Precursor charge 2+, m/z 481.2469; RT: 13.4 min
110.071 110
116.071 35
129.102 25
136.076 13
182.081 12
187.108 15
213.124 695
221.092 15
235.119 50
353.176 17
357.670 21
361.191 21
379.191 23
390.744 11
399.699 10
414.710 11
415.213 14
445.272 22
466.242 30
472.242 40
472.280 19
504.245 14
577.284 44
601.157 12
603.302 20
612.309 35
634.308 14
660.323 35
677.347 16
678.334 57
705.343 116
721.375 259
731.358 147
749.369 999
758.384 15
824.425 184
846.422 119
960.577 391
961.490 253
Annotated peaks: y1 +P = 116.071, y2 +P = 213.124, y8 = 824.425, b2 +HP = 235.119, b5 +RAD = 577.284, b6 +T = 678.334, b7 +A = 749.369, b8 +P = 846.422, b6-H2O = 660.323, b7-H2O = 731.358, b8-H2O^2 = 414.710, a7 = 721.375, parent-H2O^2 = 472.242, parent = 961.490, internal PRADTA = 612.309, imm(H) = 110.071
Interpretation: HPRADTAPP
Confidence in the match: very strong, 99%
Runners-up: none in contention
Molecular formula: C41H64N14O13
Theoretical neutral mass: 960.4777 Da
Explained intensity: 78%
Neutral mass: 960.479 Da

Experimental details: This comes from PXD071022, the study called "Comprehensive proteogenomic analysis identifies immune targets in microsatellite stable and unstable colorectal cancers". Organism: Homo sapiens. Sample conditions: material: primary tumor tissue (colon); clinical group: colorectal adenocarcinoma; extract: HLA class I peptides (W6/32 immunoprecipitation). Proteolytic digestion was not part of the sample preparation. Run on Orbitrap Ascend.